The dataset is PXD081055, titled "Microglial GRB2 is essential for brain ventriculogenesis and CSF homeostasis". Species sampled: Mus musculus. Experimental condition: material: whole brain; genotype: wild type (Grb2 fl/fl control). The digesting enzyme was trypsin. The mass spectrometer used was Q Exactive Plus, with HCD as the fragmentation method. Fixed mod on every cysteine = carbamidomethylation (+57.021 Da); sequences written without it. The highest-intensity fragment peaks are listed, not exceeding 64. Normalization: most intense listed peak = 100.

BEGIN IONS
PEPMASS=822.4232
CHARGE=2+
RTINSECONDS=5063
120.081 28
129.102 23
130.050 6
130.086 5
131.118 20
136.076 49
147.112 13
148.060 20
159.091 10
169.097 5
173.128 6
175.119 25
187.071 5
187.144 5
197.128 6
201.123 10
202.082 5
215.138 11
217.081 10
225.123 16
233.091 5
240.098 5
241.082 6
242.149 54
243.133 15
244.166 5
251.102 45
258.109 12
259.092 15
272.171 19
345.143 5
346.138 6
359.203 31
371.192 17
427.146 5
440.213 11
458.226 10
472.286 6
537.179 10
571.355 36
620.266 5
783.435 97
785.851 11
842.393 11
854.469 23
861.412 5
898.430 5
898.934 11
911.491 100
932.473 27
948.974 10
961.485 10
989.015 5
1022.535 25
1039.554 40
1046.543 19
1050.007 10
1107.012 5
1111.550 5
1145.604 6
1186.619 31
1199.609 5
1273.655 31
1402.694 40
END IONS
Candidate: LQESFQGAPDVISPR, high, 99%
PTMs: none; Theoretical neutral mass: 1642.8315 Da; Error: +0.2 ppm; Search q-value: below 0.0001; Residues whose order the peaks leave open: L1-Q2, P9-D10
Labelled peaks: 120.081 Imm-F | 169.097 internal-AP | 173.128 internal-IS-CO | 175.119 y1 | 201.123 internal-IS | 217.081 internal-ES | 225.123 b2-NH3 | 240.098 internal-QE-H2O | 242.149 b2 | 258.109 internal-QE | 272.171 y2 | 359.203 y3 | 371.192 b3 | 440.213 b4-H2O | 458.226 b4 | 472.286 y4 | 571.355 y5 | 783.435 y7 | 854.469 y8 | 861.412 b8 | 911.491 y9 | 1039.554 y10 | 1186.619 y11 | 1273.655 y12 | 1402.694 y13